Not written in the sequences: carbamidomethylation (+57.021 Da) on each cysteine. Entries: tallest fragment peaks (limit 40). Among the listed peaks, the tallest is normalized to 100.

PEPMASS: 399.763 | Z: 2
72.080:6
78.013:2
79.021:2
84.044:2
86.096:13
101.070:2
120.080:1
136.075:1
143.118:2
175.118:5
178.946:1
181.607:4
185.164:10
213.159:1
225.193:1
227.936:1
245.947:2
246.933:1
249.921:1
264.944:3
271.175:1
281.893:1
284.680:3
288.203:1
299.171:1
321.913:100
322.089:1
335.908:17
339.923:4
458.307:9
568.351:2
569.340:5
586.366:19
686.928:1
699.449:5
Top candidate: VLQGLLR - 95%
Modifications: none; Elemental formula: C36H67N11O9; Intensity explained: 34%; Neutral mass: 797.511 Da
Peak labels:
175.118,y_1
288.203,y_2
458.307,y_4
586.366,y_5
699.449,y_6
213.159,b_2
271.175,y_2-NH3
569.340,y_5-NH3
185.164,a_2
299.171,int(LQG)
72.080,immonium V
84.044,immonium Q-NH3
86.096,immonium L/I
101.070,immonium Q

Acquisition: Peptides were produced with trypsin as the protease. MS instrument: LTQ Orbitrap. Charge deconvolution was applied to those fragments whose charge was readable.